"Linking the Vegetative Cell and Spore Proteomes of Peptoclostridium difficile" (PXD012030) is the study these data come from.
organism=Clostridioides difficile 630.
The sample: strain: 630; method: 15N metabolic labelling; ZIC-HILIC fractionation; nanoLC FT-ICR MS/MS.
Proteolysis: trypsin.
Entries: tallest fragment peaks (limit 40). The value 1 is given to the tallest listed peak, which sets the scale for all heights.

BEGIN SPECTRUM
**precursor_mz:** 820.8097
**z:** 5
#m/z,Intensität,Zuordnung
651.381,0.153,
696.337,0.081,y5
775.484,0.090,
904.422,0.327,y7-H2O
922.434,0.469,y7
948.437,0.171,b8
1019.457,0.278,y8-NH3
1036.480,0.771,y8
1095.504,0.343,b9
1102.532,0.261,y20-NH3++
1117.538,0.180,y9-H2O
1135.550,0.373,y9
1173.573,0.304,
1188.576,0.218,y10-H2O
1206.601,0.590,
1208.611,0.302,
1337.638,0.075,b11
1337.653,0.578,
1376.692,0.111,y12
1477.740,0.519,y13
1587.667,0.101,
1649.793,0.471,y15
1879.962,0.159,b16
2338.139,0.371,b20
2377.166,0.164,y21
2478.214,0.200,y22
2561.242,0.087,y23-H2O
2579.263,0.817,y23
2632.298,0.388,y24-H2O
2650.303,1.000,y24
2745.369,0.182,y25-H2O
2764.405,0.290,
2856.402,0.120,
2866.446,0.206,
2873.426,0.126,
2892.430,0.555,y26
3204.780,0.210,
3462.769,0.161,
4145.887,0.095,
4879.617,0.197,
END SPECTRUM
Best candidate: YPLKDSEDFLEIATTRPETMIGDTGIAVNPEDDRYK - 90%
Modified residues: none
Mass error: +9.5 ppm
Explained intensity: 71%
Backbone bonds with an ion: 17 of 35
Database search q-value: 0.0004
Source protein: Valine--tRNA ligase (valS, Q180A1)
Position in protein: 207-242
Taxon: Clostridioides difficile
Order not shown by the fragments: Y1-D8, P17-M20, G22-D23, G25-A27, P30-E31, D32-K36